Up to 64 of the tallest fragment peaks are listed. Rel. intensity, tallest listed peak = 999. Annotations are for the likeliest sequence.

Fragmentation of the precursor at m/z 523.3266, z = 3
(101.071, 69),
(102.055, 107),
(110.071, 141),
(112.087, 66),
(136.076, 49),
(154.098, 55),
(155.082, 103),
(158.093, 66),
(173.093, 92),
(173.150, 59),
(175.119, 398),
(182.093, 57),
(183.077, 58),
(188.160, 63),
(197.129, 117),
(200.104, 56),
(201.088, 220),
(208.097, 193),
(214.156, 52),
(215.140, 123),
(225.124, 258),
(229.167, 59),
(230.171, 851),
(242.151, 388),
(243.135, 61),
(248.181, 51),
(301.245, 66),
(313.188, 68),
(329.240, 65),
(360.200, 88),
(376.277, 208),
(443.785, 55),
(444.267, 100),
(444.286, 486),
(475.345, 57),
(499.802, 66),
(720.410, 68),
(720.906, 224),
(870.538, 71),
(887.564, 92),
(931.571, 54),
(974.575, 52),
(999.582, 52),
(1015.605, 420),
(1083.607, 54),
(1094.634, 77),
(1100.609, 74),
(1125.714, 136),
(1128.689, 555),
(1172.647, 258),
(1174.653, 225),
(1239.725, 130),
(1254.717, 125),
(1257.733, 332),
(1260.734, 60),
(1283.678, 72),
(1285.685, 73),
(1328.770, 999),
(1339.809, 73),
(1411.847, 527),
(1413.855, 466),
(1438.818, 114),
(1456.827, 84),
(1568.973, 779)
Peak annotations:
* 376.277 = y1
* 475.345 = y2
* 329.240 = b1
* 444.267 = b2
* 301.245 = a1
* 102.055 = imm(E)
* 136.076 = imm(Y)
* 230.171 = tag ion
Sequences that fit:
#1 [+229.1629]-VDK[+229.1629]EYVK[+229.1629] (prob. 90%)
Modifications: a TMT 6/10/11-plex tag on the N-terminus, a TMT 6/10/11-plex tag on K3 and a TMT 6/10/11-plex tag on K7; Molecular formula: C64[13C]12H125N12[15N]3O19; Theoretical neutral mass: 1566.9590 Da; Intensity explained: 13%; Cleavages seen: 4 of 6; Taxon: Homo sapiens; Measured neutral mass: 1566.958 Da; Order not fixed by the main ion series: K3-Y5

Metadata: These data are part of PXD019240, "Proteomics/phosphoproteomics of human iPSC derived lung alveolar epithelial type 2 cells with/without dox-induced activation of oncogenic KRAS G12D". Taxon: Homo sapiens. The peptides result from digestion with trypsin. Instrument = Q Exactive HF-X. Charge deconvolution was applied to those fragments whose charge was readable.